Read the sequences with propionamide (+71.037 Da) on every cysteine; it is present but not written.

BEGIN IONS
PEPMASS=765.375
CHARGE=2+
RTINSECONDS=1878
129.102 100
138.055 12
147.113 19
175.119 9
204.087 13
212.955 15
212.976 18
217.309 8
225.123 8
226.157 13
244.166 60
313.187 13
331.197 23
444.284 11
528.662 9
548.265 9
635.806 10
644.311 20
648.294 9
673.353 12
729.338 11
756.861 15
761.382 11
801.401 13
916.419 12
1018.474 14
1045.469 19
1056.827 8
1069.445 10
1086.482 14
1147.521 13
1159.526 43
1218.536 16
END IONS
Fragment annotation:
* 147.113 = y1 +K
* 244.166 = y2 +P
* 331.197 = y3 +S
* 444.284 = y4 +L
* 673.353 = y6 +ND
* 801.401 = y7 +Q
* 1045.469 = y9 +ED
* 1159.526 = y10 +N
* 644.311 = y11++ +K
* 729.338 = b6
* 1086.482 = b9 +QND
* 129.102 = y1-H2O
* 226.157 = y2-H2O
* 313.187 = y3-H2O
* 635.806 = y11-NH3++
* 225.123 = b2-H2O
* 1069.445 = b9-NH3
* 756.861 = precursor-NH3++
Assignment: [Acetyl]-SLKNEDQNDLSPK
Assignment confidence: near certain, 99%
Close rivals: none close
Calculated mass: 1528.7369 Da
Matched intensity: 70%
Bonds covered: 9 of 12
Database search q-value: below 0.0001
Neutral mass: 1528.735 Da
Stretches of unproven order: S1-L2, E5-D6, N8-D9
Probable co-eluting peptide: LAQAEEQLEQESR, charge 2, m/z 765.87; its peaks: y1 175.119, y5 648.294, y6 761.382, y8 1018.474, y9 1147.521

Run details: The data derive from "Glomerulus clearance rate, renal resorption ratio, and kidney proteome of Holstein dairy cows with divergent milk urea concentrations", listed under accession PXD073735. The biological source of the sample is Bos taurus. Recorded for this sample: strain: German Holstein; material: kidney cortex and medulla; medium: total mixed ration, 15% crude protein. Digested with trypsin. Note that the instrument was Q Exactive HF.